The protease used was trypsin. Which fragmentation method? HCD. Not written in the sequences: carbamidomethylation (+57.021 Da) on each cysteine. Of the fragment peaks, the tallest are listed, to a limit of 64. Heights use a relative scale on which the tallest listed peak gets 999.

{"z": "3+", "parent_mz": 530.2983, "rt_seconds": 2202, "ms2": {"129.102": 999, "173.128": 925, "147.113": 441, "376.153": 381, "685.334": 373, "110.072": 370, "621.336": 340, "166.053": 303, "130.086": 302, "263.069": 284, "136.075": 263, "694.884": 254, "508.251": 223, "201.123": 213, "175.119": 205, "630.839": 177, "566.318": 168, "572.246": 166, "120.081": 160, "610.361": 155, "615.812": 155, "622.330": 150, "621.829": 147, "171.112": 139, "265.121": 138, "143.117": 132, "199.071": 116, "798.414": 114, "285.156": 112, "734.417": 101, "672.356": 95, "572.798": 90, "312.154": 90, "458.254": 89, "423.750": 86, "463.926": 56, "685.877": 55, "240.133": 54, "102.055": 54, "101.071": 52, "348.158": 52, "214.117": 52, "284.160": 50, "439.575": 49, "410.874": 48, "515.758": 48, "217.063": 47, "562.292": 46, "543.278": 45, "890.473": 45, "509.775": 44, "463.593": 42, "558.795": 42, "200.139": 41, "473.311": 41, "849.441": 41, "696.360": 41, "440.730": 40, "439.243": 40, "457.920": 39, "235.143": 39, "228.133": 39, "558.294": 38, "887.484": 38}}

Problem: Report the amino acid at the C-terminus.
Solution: K (lysine).

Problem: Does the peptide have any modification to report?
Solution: No.

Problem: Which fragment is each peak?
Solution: 147.113 y(1)+ | 473.311 y(4)+ | 610.361 y(5)+ | 423.750 y(7)++ | 509.775 y(9)++ | 566.318 y(10)++ | 630.839 y(11)++ | 694.884 y(12)++ | 463.593 y(12)+++ | 201.123 b(2)+ | 458.254 b(4)+ | 440.730 b(8)++ | 558.795 b(10)++ | 615.812 b(11)++ | 672.356 b(12)++ | 129.102 y(1)-H2O+ | 130.086 y(1)-NH3+ | 621.829 y(11)-H2O++ | 622.330 y(11)-NH3++ | 685.877 y(12)-H2O++ | 173.128 a(2)+ | 143.117 internal LG-CO | 171.112 internal LG | 200.139 internal NL-CO | 228.133 internal NL | 102.055 immonium E | 110.072 immonium H | 463.926 y(12)+++ 13C

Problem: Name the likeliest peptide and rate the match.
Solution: SIKELGDHVHNLVK
Confidence: almost certain